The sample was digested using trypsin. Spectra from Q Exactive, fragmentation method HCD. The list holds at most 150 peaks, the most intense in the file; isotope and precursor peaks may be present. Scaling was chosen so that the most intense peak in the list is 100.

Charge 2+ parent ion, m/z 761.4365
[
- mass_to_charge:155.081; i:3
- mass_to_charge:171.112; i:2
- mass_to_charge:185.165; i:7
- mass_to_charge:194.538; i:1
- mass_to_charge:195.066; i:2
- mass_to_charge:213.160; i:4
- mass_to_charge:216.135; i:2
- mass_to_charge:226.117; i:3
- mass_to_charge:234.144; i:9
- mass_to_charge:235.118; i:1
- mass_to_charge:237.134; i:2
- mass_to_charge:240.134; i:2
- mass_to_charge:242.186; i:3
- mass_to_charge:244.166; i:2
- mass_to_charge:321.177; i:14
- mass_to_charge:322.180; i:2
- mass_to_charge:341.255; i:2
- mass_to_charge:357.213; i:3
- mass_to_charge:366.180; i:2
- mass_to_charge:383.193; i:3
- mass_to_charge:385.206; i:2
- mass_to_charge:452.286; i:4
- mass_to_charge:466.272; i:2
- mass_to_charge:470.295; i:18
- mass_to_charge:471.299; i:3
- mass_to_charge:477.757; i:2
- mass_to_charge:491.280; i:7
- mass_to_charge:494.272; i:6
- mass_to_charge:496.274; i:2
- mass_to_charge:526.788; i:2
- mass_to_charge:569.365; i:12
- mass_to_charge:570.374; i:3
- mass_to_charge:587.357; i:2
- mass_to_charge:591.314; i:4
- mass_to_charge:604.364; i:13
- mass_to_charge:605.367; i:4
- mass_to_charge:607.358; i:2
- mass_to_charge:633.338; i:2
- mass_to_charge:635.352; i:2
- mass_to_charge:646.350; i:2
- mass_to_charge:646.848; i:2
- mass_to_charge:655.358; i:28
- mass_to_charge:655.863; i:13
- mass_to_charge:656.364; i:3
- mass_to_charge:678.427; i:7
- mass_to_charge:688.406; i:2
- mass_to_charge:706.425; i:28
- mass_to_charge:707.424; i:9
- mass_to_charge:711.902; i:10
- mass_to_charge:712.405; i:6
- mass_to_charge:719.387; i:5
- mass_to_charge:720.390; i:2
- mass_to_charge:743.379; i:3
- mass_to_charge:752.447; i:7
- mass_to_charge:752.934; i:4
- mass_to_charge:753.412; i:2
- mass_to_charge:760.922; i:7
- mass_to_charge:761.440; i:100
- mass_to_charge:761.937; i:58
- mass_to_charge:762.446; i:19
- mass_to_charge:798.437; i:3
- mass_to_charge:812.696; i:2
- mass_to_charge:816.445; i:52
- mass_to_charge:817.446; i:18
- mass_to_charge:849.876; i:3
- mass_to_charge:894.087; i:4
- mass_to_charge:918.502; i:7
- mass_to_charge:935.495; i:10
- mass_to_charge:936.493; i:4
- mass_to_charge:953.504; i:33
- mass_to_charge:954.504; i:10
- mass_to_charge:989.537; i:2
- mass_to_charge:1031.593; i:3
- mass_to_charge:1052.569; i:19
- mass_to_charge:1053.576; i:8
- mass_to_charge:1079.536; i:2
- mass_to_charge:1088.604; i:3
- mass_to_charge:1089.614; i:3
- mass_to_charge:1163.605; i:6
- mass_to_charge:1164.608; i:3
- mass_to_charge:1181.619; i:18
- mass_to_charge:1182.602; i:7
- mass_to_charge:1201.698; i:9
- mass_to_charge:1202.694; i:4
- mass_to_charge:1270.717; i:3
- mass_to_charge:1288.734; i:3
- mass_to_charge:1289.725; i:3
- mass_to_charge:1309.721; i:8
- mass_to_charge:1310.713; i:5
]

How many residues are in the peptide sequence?
14 residues long.

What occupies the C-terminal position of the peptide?
That is lysine (K).

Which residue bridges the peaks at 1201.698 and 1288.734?
For a gap of 87.036, the match is serine (S), with residue mass 87.032.

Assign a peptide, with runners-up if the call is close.
VLKQ(deam)VHPDIGISSK
Posterior probability: 0.99

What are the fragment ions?
171.112 is int IG, 185.165 is a2, 213.160 is b2, 216.135 is y2-H2O, 234.144 is y2, 235.118 is int HP, 237.134 is int VH, 242.186 is int LK, 321.177 is y3, 322.180 is y3+i, 341.255 is b3, 357.213 is int KQ(deam)V, 366.180 is int Q(deam)VH, 383.193 is int PDIG, 452.286 is b4-H2O, 470.295 is b4, 471.299 is b4+i, 491.280 is y5, 494.272 is int KQ(deam)VH, 496.274 is int PDIGI, 526.788 is y10(2+), 569.365 is b5, 570.374 is b5+i, 591.314 is y11(2+), 604.364 is y6, 605.367 is y6+i, 646.350 is y12-H2O(2+), 646.848 is y12-NH3(2+), 655.358 is y12(2+), 655.863 is y12(2+)+i, 656.364 is y12(2+)+2i, 678.427 is a6, 688.406 is b6-H2O, 706.425 is b6, 707.424 is b6+i, 711.902 is y13(2+), 712.405 is y13(2+)+i, 719.387 is y7, 720.390 is y7+i, 752.934 is precursor-NH3(2+), 798.437 is y8-H2O, 816.445 is y8, 817.446 is y8+i, 918.502 is b8, 935.495 is y9-H2O, 936.493 is y9-H2O+i, 953.504 is y9, 954.504 is y9+i, 1031.593 is b9, 1052.569 is y10, 1053.576 is y10+i, 1088.604 is b10, 1089.614 is b10+i, 1163.605 is y11-H2O, 1164.608 is y11-H2O+i, 1181.619 is y11, 1201.698 is b11, 1202.694 is b11+i, 1270.717 is b12-H2O, 1288.734 is b12, 1309.721 is y12, 1310.713 is y12+i